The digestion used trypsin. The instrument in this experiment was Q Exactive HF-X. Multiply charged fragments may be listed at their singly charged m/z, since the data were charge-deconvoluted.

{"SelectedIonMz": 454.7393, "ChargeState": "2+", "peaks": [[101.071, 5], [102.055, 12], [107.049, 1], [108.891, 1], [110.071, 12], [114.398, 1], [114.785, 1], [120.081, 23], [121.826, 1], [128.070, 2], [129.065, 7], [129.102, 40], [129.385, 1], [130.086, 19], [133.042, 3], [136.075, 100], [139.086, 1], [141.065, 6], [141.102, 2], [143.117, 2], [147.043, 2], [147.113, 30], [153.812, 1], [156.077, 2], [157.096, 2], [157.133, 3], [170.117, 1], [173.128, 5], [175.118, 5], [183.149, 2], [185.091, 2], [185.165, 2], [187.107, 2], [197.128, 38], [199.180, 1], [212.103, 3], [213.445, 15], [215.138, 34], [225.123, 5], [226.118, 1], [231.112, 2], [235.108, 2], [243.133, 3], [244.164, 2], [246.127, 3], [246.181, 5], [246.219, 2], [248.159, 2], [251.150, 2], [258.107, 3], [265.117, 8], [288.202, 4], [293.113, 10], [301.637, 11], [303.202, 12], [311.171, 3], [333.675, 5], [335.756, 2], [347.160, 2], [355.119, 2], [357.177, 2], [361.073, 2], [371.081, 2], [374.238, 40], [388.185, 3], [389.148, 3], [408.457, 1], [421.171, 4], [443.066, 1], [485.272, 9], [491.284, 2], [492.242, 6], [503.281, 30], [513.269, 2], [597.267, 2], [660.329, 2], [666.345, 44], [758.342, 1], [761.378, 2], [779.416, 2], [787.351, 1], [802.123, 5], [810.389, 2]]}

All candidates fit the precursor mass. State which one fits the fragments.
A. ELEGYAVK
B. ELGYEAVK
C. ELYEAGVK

C
Match counts for b and y ions: 6 for A, 6 for B and 8 for C.

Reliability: 99%
Annotated peaks: 147.113 = y1 +K, 246.181 = y2 +V, 303.202 = y3 +G, 374.238 = y4 +A, 503.281 = y5 +E, 666.345 = y6 +Y, 333.675 = y6^2, 243.133 = b2 +EL, 129.102 = y1-18, 130.086 = y1-17, 485.272 = y5-18, 225.123 = b2-18, 388.185 = b3-18, 102.055 = a1, 215.138 = a2, 101.071 = int. AG-28, 129.065 = int. AG, 157.096 = int. GV, 258.107 = int. EAG, 265.117 = int. YE-28, 293.113 = int. YE, 357.177 = int. EAGV, 421.171 = int. YEAG, 136.075 = immonium Y